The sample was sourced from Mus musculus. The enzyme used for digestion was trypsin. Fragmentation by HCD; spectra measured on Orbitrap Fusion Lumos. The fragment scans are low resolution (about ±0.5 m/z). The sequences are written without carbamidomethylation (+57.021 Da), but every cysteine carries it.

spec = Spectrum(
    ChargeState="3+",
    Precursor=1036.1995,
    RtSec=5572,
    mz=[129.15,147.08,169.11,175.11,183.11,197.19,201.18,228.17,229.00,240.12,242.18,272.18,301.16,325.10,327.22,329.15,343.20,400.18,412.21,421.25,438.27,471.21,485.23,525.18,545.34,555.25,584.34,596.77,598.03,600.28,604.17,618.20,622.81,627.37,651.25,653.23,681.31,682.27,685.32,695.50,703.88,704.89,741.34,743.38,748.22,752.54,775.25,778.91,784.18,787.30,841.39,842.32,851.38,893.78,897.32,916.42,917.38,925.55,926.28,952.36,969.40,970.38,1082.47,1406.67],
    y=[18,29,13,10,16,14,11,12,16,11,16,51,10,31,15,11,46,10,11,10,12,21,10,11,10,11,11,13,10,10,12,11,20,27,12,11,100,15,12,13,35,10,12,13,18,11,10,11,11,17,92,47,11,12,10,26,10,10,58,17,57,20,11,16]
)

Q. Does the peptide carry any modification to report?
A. No, none.

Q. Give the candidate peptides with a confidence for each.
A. {"KVVSNVCEGGVDLQQSPVQLQCPLQAPR": "high, 99%"}

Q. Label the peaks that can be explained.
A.
y1+: 175.11
y2+: 272.18
y3+: 343.20
y4+: 471.21
y5+: 584.34
y6+: 681.31
y7+: 841.39
y7++: 421.25
y8+: 969.40
y8++: 485.23
y9+: 1082.47
y12+: 1406.67
y12++: 703.88
b2+: 228.17
b3+: 327.22
b6+: 627.37
b7+: 787.30
b8+: 916.42
b12++: 622.81
b14++: 743.38
b16++: 851.38
y3-H2O+: 325.10
y6+ 13C: 682.27
y7+ 13C: 842.32
b8+ 13C: 917.38
y8+ 13C: 970.38

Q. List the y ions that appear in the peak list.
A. y1, y2, y3, y4, y5, y6, y7, y8, y9 and y12.

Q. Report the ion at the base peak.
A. The annotation at m/z 681.31 is y6+, which stands for the last 6 residues (PLQAPR), charge 1+.

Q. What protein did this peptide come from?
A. VPS10 domain-containing receptor SorCS2 (Sorcs2, Q9EPR5), residues 754 to 781.

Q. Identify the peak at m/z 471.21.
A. m/z 471.21 represents y4+, namely the last 4 residues (QAPR), charge 1+.